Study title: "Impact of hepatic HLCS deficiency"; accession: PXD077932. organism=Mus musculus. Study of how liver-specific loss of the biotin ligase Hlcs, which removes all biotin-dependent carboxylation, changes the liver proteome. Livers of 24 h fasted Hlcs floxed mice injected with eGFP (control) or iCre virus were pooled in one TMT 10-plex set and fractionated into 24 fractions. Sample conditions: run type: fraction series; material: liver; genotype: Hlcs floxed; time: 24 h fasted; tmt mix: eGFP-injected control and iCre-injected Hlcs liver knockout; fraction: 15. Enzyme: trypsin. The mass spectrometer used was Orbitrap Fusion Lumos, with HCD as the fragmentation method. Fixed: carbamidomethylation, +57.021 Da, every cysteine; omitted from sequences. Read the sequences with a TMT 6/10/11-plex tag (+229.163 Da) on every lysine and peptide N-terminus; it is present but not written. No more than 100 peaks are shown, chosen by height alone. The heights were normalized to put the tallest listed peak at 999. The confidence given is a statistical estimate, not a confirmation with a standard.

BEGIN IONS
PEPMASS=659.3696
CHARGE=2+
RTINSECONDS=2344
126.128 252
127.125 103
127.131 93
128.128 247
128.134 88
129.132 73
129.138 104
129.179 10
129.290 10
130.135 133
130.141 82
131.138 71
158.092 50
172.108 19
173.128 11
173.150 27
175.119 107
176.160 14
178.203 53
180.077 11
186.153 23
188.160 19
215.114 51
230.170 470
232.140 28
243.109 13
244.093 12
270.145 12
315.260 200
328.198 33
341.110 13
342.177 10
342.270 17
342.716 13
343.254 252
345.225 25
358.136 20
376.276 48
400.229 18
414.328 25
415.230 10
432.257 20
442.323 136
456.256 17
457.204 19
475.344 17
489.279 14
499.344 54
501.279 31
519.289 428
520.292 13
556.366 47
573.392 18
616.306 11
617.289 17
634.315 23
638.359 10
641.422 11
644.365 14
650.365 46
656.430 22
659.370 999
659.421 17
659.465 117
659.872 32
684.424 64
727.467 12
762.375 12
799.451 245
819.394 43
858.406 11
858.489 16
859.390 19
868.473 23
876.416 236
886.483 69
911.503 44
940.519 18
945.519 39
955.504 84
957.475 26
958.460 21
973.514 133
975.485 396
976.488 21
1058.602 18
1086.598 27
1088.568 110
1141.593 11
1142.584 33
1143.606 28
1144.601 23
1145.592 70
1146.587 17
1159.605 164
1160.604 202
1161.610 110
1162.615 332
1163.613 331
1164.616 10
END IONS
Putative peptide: IVGGQDSSLGR
Est. probability: 99%
Lower-ranked matches: n/a
Formula: C52[13C]4H97N16[15N]O19 | Share of listed intensity explained: 74% | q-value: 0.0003 | Order not fixed by the main ion series: none
Marked peaks:
  175.12 y1+
  232.14 y2+
  345.23 y3+
  432.26 y4+
  519.29 y5+
  634.32 y6+
  762.38 y7+
  819.39 y8+
  876.42 y9+
  975.49 y10+
  343.25 b1+
  442.32 b2+
  499.34 b3+
  556.37 b4+
  684.42 b5+
  799.45 b6+
  886.48 b7+
  973.51 b8+
  1086.60 b9+
  158.09 y1-NH3+
  215.11 y2-NH3+
  328.20 y3-NH3+
  415.23 y4-NH3+
  501.28 y5-H2O+
  616.31 y6-H2O+
  617.29 y6-NH3+
  858.41 y9-H2O+
  859.39 y9-NH3+
  957.48 y10-H2O+
  958.46 y10-NH3+
  868.47 b7-H2O+
  955.50 b8-H2O+
  315.26 a1+
  414.33 a2+
  656.43 a5+
  858.49 a7+
  945.52 a8+
  1058.60 a9+
  650.37 precursor-H2O++
  659.37 precursor++
  243.11 internal-GGQ
  244.09 internal-QD
  342.18 internal-VGGQ
  358.14 internal-GGQD
  230.17 cleaved tag
  126.13 tag reporter
  127.13 tag reporter
  127.13 tag reporter
  128.13 tag reporter
  128.13 tag reporter
  129.13 tag reporter
  129.14 tag reporter
  130.14 tag reporter
  130.14 tag reporter
  131.14 tag reporter
  520.29 y5+ 13C
  659.87 precursor++ 13C
  976.49 y10+ 13C